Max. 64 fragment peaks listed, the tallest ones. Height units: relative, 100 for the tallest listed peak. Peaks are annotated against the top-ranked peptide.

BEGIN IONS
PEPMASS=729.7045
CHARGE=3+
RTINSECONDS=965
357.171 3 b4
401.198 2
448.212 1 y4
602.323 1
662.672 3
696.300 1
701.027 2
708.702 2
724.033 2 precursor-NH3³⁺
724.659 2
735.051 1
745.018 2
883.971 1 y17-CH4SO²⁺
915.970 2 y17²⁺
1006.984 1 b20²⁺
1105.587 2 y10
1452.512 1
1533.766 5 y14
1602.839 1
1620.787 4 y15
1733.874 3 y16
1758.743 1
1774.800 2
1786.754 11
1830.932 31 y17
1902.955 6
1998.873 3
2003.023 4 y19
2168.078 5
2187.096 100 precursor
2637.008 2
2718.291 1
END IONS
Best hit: SPTAPLSPM[Oxidation]SPPGYKLVTGDR
Estimated probability: 90%
Formula: C96H155N25O31S; Error: -5.7 ppm; Share of listed intensity explained: 76%; Backbone bonds with an ion: 8 of 20; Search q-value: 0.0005; Residues whose order the peaks leave open: S1-P2, T3-A4, P8-P11, P12-V17, T18-D20

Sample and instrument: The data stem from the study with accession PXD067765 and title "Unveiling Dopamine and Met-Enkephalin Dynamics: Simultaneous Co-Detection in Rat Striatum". Sampled organism(s): Rattus norvegicus. Fast-scan cyclic voltammetry at carbon microelectrodes was used to co-detect dopamine and met-enkephalin release in rat striatal slices under electrical stimulation of varying parameters. Peptides released from slices were captured on C18 microbeads and analysed by mass spectrometry to validate the enkephalin signals. Experimental condition: material: striatal slice releasate; extract: C18 microbead capture. Digestion protocol: none (no protease). The peptides were measured on timsTOF Pro 2.